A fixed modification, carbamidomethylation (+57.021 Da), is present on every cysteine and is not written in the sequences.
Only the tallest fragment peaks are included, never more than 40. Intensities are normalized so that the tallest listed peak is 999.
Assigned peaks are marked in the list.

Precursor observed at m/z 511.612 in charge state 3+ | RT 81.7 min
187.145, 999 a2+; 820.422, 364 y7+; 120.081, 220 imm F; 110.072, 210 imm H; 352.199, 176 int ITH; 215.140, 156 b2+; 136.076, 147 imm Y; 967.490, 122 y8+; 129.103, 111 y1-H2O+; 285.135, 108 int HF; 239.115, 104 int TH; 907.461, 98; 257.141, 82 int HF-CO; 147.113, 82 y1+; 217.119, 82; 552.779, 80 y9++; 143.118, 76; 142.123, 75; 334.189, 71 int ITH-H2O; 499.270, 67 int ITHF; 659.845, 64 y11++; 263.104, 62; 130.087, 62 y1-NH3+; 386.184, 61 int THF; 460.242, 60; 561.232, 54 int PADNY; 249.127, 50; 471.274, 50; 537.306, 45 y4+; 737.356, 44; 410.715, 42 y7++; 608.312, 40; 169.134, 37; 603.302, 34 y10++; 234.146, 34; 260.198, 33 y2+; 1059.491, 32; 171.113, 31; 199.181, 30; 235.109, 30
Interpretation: TIITHFPADNYIK (prob. 0.99)
Molecular formula: C72H109N17O20
Monoisotopic mass: 1531.8035 Da
Intensity explained: 81%
Cleavages seen: 8 of 12
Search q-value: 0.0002
Source protein: phosphoenolpyruvate carboxykinase (GTP) (NEMVEDRAFT_v1g103590, A7S418)
Neutral mass: 1531.814 Da
Residues the ladder does not order: T1-I2, P7-D9, N10-Y11

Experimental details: Sample from Nematostella vectensis. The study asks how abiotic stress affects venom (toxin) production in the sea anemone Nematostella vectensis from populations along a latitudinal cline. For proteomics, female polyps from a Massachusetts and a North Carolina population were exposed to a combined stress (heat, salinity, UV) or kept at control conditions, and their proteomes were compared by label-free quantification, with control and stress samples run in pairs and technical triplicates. Recorded for this sample: material: whole polyps (3 females pooled); strain: North Carolina population; treatment: control (20 °C, normal conditions). Proteolysis was carried out with trypsin. Spectra were acquired by HCD fragmentation; the instrument was Q Exactive.